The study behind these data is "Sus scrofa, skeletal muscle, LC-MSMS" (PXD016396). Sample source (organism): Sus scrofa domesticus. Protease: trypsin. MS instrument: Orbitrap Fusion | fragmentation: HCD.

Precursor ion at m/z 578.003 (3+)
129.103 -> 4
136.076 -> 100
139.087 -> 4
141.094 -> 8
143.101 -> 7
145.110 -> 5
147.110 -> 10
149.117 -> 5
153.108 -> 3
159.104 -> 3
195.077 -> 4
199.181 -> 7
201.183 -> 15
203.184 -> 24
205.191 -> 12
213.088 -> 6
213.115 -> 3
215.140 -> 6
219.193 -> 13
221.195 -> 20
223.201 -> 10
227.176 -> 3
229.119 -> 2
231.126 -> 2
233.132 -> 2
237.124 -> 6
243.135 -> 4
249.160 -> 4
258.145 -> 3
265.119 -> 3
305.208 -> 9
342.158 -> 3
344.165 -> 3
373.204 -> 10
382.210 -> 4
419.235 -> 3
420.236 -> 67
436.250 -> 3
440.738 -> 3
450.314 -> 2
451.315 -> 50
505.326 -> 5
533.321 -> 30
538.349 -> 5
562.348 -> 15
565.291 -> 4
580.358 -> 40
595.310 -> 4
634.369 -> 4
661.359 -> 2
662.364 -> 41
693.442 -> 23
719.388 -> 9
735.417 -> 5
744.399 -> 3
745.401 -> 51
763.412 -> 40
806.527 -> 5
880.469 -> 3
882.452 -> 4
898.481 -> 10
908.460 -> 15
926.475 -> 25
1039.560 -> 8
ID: (itraq8)-DIETYLLEK(itraq8)
Match probability: 99%
PTMs: an iTRAQ 8-plex tag on the N-terminus and an iTRAQ 8-plex tag on K9
Share of listed intensity explained: 70%
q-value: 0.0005
Termini: one end was not made by the enzyme
Residues the ladder does not order: none
What each peak is:
129.103 -> 4 [?]
136.076 -> 100 [Y immonium]
139.087 -> 4 [?]
141.094 -> 8 [?]
143.101 -> 7 [?]
145.110 -> 5 [?]
147.110 -> 10 [?]
149.117 -> 5 [?]
153.108 -> 3 [?]
159.104 -> 3 [?]
195.077 -> 4 [?]
199.181 -> 7 [int. LL-CO]
201.183 -> 15 [?]
203.184 -> 24 [?]
205.191 -> 12 [?]
213.088 -> 6 [?]
213.115 -> 3 [?]
215.140 -> 6 [int. IE-CO]
219.193 -> 13 [?]
221.195 -> 20 [?]
223.201 -> 10 [?]
227.176 -> 3 [int. LL]
229.119 -> 2 [?]
231.126 -> 2 [?]
233.132 -> 2 [?]
237.124 -> 6 [int. TY-CO]
243.135 -> 4 [int. IE]
249.160 -> 4 [?]
258.145 -> 3 [?]
265.119 -> 3 [int. TY]
305.208 -> 9 [?]
342.158 -> 3 [?]
344.165 -> 3 [?]
373.204 -> 10 [?]
382.210 -> 4 [?]
419.235 -> 3 [?]
420.236 -> 67 [b1]
436.250 -> 3 [?]
440.738 -> 3 [?]
450.314 -> 2 [?]
451.315 -> 50 [y1]
505.326 -> 5 [a2]
533.321 -> 30 [b2]
538.349 -> 5 [?]
562.348 -> 15 [y2-H2O]
565.291 -> 4 [?]
580.358 -> 40 [y2]
595.310 -> 4 [?]
634.369 -> 4 [a3]
661.359 -> 2 [?]
662.364 -> 41 [b3]
693.442 -> 23 [y3]
719.388 -> 9 [?]
735.417 -> 5 [a4]
744.399 -> 3 [?]
745.401 -> 51 [b4-H2O]
763.412 -> 40 [b4]
806.527 -> 5 [y4]
880.469 -> 3 [?]
882.452 -> 4 [?]
898.481 -> 10 [a5]
908.460 -> 15 [b5-H2O]
926.475 -> 25 [b5]
1039.560 -> 8 [b6]